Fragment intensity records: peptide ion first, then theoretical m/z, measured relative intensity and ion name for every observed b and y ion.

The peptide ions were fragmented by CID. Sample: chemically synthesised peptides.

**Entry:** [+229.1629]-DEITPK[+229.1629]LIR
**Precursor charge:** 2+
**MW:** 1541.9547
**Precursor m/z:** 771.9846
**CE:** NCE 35
#1 345.197/37 [b1]
#2 401.287/3 [y3]
#3 428.303/5 [y5^2]
#4 474.240/46 [b2]
#5 535.368/17 [y7^2]
#6 571.845/16 [b6^2]
#7 587.324/24 [b3]
#8 599.890/100 [y8^2]
#9 628.387/25 [b7^2]
#10 684.929/38 [b8^2]
#11 688.371/26 [b4]
#12 855.598/48 [y5]
#13 956.645/39 [y6]
#14 1069.729/42 [y7]
#15 1142.682/4 [b6]
#16 1198.772/32 [y8]
#17 1255.766/6 [b7]
#18 1368.850/24 [b8]
$$$$

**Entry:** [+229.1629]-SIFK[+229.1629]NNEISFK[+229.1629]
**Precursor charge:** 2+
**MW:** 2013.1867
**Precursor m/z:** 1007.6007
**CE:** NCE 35
#1 317.202/15 [b1]
#2 376.276/60 [y1]
#3 430.286/13 [b2]
#4 523.344/52 [y2]
#5 524.831/19 [b5^2]
#6 577.355/13 [b3]
#7 581.853/6 [b6^2]
#8 610.376/100 [y3]
#9 646.374/23 [b7^2]
#10 702.916/32 [b8^2]
#11 719.427/21 [y8^2]
#12 723.460/81 [y4]
#13 746.432/24 [b9^2]
#14 792.961/65 [y9^2]
#15 819.966/3 [b10^2]
#16 849.503/39 [y10^2]
#17 852.503/6 [y5]
#18 934.613/37 [b4]
#19 966.546/19 [y6]
#20 1048.656/27 [b5]
#21 1080.589/44 [y7]
#22 1162.698/15 [b6]
#23 1291.741/47 [b7]
#24 1404.825/45 [b8]
#25 1437.847/13 [y8]
#26 1491.857/19 [b9]
#27 1584.915/11 [y9]
#28 1638.926/8 [b10]
#29 1697.999/5 [y10]
$$$$

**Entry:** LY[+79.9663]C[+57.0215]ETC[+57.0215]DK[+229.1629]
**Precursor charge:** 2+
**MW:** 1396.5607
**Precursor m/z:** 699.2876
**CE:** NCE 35
#1 357.121/58 [b2]
#2 376.276/48 [y1]
#3 491.303/65 [y2]
#4 517.152/28 [b3]
#5 521.231/22 [y6^2]
#6 642.746/15 [y7^2]
#7 646.194/52 [b4]
#8 651.333/100 [y3]
#9 747.242/23 [b5]
#10 752.381/78 [y4]
#11 881.424/39 [y5]
#12 907.273/18 [b6]
#13 1022.299/23 [b7]
#14 1041.454/93 [y6]
$$$$

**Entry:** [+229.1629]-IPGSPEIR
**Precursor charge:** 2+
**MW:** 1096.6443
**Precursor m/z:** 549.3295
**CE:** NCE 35
#1 175.119/5 [y1]
#2 288.203/50 [y2]
#3 343.254/46 [b1]
#4 497.328/3 [b3]
#5 514.298/1 [y4]
#6 584.361/6 [b4]
#7 658.352/1 [y6]
#8 755.405/100 [y7]
#9 810.456/56 [b6]
#10 923.540/6 [b7]
$$$$

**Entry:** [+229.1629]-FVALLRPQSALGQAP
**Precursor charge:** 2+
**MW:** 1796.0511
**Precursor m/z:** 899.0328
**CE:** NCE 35
#1 377.239/3 [b1]
#2 476.307/4 [b2]
#3 547.344/4 [b3]
#4 656.901/3 [b10^2]
#5 660.428/4 [b4]
#6 661.383/1 [y13^2]
#7 713.443/9 [b11^2]
#8 741.953/5 [b12^2]
#9 773.512/4 [b5]
#10 805.983/73 [b13^2]
#11 841.501/100 [b14^2]
#12 868.452/4 [y9]
#13 929.613/8 [b6]
#14 1024.553/4 [y10]
#15 1137.637/4 [y11]
#16 1154.725/1 [b8]
#17 1250.722/3 [y12]
#18 1312.794/2 [b10]
#19 1321.759/5 [y13]
#20 1420.827/3 [y14]
#21 1425.878/3 [b11]
#22 1482.899/2 [b12]
#23 1610.958/1 [b13]
$$$$

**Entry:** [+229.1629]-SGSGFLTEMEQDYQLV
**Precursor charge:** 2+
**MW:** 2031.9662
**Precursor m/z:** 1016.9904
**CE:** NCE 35
#1 518.277/14 [b4]
#2 665.346/43 [b5]
#3 765.378/29 [y6]
#4 778.430/100 [b6]
#5 879.477/86 [b7]
#6 894.420/29 [y7]
#7 1025.461/14 [y8]
#8 1139.560/100 [b9]
#9 1154.503/29 [y9]
#10 1255.551/29 [y10]
#11 1268.603/86 [b10]
#12 1396.662/43 [b11]
#13 1511.689/43 [b12]
#14 1674.752/57 [b13]
$$$$

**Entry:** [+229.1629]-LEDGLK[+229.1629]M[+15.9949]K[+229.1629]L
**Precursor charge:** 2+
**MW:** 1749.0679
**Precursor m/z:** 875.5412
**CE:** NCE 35
#1 343.254/5 [b1]
#2 472.297/13 [b2]
#3 489.360/7 [y2]
#4 557.847/2 [b6^2]
#5 582.383/53 [y6^2]
#6 587.324/100 [b3]
#7 631.365/2 [b7^2]
#8 636.395/5 [y3]
#9 639.896/7 [y7^2]
#10 644.345/4 [b4]
#11 704.418/4 [y8^2]
#12 757.429/10 [b5]
#13 809.994/29 [b8^2]
#14 993.653/5 [y4]
#15 1114.687/10 [b6]
#16 1163.759/59 [y6]
#17 1261.723/2 [b7]
#18 1278.786/7 [y7]
#19 1407.828/6 [y8]
$$$$

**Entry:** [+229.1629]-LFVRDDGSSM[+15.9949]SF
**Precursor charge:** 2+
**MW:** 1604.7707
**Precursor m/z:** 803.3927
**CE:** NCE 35
#1 343.254/11 [b1]
#2 488.277/100 [b6^2]
#3 490.323/6 [b2]
#4 589.391/11 [b3]
#5 603.819/11 [b9^2]
#6 631.239/11 [y6]
#7 677.337/22 [b10^2]
#8 720.853/56 [b11^2]
#9 746.266/11 [y7]
#10 860.519/28 [b5]
#11 861.293/6 [y8]
#12 975.546/61 [b6]
#13 1263.531/6 [y11]
$$$$

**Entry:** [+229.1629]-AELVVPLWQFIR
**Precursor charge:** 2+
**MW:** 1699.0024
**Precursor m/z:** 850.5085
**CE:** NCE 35
#1 301.207/8 [b1]
#2 430.250/45 [b2]
#3 480.277/1 [y7^2]
#4 529.811/2 [y8^2]
#5 543.334/50 [b3]
#6 563.330/5 [y4]
#7 579.345/1 [y9^2]
#8 642.402/65 [b4]
#9 741.471/100 [b5]
#10 749.409/8 [y5]
#11 862.493/4 [y6]
#12 951.608/13 [b7]
#13 959.546/98 [y7]
#14 1058.615/49 [y8]
#15 1137.687/5 [b8]
#16 1157.683/33 [y9]
#17 1265.745/2 [b9]
#18 1270.767/28 [y10]
#19 1399.810/16 [y11]
#20 1412.814/4 [b10]
#21 1525.898/4 [b11]
$$$$

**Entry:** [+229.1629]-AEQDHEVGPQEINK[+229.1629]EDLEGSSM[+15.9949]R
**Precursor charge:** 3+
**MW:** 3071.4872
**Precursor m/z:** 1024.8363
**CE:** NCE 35
#1 430.250/9 [b2]
#2 553.240/9 [y5]
#3 673.335/91 [b4]
#4 795.367/27 [y7]
#5 939.437/27 [b6]
#6 940.965/18 [y14^2]
#7 989.491/18 [y15^2]
#8 1038.505/18 [b7]
#9 1039.436/9 [y9]
#10 1067.536/18 [y17^2]
#11 1082.058/9 [b15^2]
#12 1132.057/9 [y18^2]
#13 1139.571/100 [b16^2]
#14 1200.587/82 [y19^2]
#15 1260.635/36 [b18^2]
#16 1449.681/18 [b11]
$$$$

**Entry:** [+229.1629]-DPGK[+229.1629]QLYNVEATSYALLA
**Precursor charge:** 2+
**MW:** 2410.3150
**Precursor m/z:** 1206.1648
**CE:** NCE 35
#1 345.197/5 [b1]
#2 637.356/1 [y6]
#3 737.427/5 [b9^2]
#4 801.948/6 [b10^2]
#5 837.467/11 [b11^2]
#6 856.529/4 [b4]
#7 887.991/11 [b12^2]
#8 931.507/10 [b13^2]
#9 957.033/2 [y15^2]
#10 984.588/4 [b5]
#11 1013.038/14 [b14^2]
#12 1034.070/2 [y17^2]
#13 1048.557/100 [b15^2]
#14 1097.672/6 [b6]
#15 1105.099/94 [b16^2]
#16 1151.594/3 [y11]
#17 1161.641/65 [b17^2]
#18 1260.735/4 [b7]
#19 1374.778/2 [b8]
#20 1473.847/3 [b9]
#21 1602.889/2 [b10]
#22 1673.926/2 [b11]
#23 1774.974/1 [b12]
$$$$